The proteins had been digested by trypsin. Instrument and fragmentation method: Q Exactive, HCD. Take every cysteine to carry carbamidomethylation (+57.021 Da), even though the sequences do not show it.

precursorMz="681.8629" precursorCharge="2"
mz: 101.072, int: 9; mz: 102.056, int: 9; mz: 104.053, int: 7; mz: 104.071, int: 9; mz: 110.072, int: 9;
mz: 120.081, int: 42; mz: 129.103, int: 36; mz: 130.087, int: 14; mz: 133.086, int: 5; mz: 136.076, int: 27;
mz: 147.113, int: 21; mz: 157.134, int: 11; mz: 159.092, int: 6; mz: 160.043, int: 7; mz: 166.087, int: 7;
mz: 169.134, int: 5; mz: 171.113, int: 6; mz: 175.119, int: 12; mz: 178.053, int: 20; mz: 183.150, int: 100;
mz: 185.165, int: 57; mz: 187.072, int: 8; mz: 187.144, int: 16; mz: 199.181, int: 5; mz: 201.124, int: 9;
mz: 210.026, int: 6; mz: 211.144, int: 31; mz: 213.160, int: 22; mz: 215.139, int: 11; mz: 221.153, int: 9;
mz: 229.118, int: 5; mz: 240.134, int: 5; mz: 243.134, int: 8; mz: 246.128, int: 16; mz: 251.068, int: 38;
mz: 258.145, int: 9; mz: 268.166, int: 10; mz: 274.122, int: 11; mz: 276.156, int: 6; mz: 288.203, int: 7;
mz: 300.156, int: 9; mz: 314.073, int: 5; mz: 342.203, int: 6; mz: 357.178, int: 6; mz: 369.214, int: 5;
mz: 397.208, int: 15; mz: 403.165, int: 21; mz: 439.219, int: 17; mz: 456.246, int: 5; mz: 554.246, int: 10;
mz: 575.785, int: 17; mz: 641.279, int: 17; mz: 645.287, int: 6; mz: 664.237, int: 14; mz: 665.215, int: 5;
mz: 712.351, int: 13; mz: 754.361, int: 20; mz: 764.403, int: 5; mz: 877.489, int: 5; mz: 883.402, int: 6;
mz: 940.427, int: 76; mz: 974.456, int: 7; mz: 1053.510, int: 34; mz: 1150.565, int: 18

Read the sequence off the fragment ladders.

Neutral mass 1361.711 Da (precursor m/z 681.8629, 2+).

The y ions, taken from the C-terminus, build up from water plus a proton (19.018):
y1 147.113: +128.095 = K
y2 276.156: +129.043 = E
y3 439.219: +163.063 = Y
y4 554.246: +115.027 = D
y5 641.279: +87.033 = S
y6 754.361: +113.082 = L/I
y7 883.402: +129.041 = E
y8 940.427: +57.025 = G
y9 1053.510: +113.083 = L/I
y10 1150.565: +97.055 = P
Beyond the last y ion, up to the whole peptide (MH+): 212.15 = maybe L/I + V; order not shown

From these steps alone: (212.15 Da)PLGELSDYEK. L is written for L/I.

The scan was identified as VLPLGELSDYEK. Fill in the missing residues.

Gap 212.15 -> VL (212.152)
Whole peptide: calculated 1361.708 Da, measured 1361.711.

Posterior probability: 0.99
Annotation: 147.113 (y1); 276.156 (y2); 439.219 (y3); 554.246 (y4); 641.279 (y5); 754.361 (y6); 883.402 (y7); 940.427 (y8); 1053.510 (y9); 1150.565 (y10); 575.785 (y10^2); 213.160 (b2); 129.103 (y1-H2O); 130.087 (y1-NH3); 258.145 (y2-H2O); 185.165 (a2); 268.166 (internal-PLG); 300.156 (internal-LGE); 397.208 (internal-PLGE); 102.056 (immonium E); 136.076 (immonium Y)